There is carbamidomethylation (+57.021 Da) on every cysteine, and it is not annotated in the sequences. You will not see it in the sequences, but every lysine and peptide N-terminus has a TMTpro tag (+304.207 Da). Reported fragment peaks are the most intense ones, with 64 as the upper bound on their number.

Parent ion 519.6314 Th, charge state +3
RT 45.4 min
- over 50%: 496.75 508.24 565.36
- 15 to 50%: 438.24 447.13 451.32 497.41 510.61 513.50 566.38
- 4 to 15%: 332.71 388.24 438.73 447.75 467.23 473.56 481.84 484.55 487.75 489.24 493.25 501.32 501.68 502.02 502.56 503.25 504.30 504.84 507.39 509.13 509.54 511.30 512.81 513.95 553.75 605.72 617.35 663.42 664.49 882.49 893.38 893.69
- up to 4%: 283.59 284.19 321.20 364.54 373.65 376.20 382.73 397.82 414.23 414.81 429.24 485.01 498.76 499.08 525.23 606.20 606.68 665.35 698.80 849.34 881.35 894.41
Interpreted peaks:
y(1) 451.32
y(2) 508.24
y(3) 565.36
y(4) 664.49
b(4) 663.42
b(6) 893.38
b(6) 2+ 447.13
b(7) 2+ 496.75
b(9) 2+ 553.75
y(7)-H2O 2+ 489.24
b(6)-H2O 2+ 438.24
b(7)-H2O 2+ 487.75
p-H2O 3+ 513.50
y(2) isotope 509.13
y(3) isotope 566.38
y(4) isotope 665.35
Candidate: GAETTEVGGK
Confidence: 99%
Mass error: +1.3 ppm
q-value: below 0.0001
Source protein: Putative secreted protein (KY5_2805, A0A291Q8M6)
Residues the ladder does not order: G1-T4, T5-E6

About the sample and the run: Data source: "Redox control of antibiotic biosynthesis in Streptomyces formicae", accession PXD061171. Organism(s): Streptomyces formicae. Experimental condition: material: whole-cell biomass; medium: SFM agar; time: 5 days growth. Digestion of the proteins employed trypsin. Data were collected with CID fragmentation on Orbitrap Eclipse. Fragment masses are of low resolution, good to about 0.5 m/z.